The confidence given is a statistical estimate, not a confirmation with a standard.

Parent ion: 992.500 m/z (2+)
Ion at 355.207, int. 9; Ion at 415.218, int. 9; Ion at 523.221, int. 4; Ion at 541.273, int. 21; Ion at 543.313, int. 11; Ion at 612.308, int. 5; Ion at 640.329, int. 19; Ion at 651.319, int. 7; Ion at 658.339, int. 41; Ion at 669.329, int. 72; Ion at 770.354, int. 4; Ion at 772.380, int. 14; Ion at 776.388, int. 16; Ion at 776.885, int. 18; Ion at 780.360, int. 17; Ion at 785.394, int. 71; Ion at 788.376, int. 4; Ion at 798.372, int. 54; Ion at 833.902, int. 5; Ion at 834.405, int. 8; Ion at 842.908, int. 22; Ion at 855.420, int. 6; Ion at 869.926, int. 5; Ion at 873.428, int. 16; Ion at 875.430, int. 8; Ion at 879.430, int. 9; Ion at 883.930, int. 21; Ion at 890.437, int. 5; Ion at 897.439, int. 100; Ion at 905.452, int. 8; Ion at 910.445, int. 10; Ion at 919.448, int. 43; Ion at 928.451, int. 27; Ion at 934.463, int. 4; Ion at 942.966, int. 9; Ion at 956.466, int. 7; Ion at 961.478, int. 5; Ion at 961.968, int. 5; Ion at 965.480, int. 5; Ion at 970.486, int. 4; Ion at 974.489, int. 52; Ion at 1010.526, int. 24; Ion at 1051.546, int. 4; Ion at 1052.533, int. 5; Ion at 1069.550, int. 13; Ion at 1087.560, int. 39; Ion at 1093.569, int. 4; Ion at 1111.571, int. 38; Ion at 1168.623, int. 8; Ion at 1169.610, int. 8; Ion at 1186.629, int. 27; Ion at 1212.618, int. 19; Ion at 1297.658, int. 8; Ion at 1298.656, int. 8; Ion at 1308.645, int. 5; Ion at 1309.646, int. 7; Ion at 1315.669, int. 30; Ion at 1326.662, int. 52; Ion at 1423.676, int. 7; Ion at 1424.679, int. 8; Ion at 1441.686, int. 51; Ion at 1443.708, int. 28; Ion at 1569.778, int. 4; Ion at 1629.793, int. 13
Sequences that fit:
1. VSIDKDNTTIVEGAGEHAK | 99%
Modifications: none; Calculated monoisotopic mass: 1982.9909 Da; Matched intensity: 86%; Measured neutral mass: 1982.985 Da
Interpreted peaks:
355.207 → y3
541.273 → y5
612.308 → y6
669.329 → y7
798.372 → y8
897.439 → y9
1010.526 → y10
1111.571 → y11
1212.618 → y12
1326.662 → y13
1441.686 → y14
1569.778 → y15
785.394 → y15++
842.908 → y16++
942.966 → y18++
415.218 → b4
543.313 → b5
658.339 → b6
772.380 → b7
873.428 → b8
1087.560 → b10
1186.629 → b11
1315.669 → b12
1629.793 → b16
883.930 → b17++
919.448 → b18++
651.319 → y7-H2O
780.360 → y8-H2O
879.430 → y9-H2O
1093.569 → y11-H2O
1308.645 → y13-H2O
1309.646 → y13-NH3
1423.676 → y14-H2O
776.388 → y15-H2O++
776.885 → y15-NH3++
833.902 → y16-H2O++
890.437 → y17-H2O++
640.329 → b6-H2O
855.420 → b8-H2O
956.466 → b9-H2O
1069.550 → b10-H2O
1168.623 → b11-H2O
1169.610 → b11-NH3
1297.658 → b12-H2O
910.445 → b18-H2O++
834.405 → y16-H2O++ isotope
1298.656 → b12-H2O isotope
1424.679 → y14-H2O isotope

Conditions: Enzyme: trypsin. Fragment spectra were generated by CID and measured on LTQ Orbitrap Velos.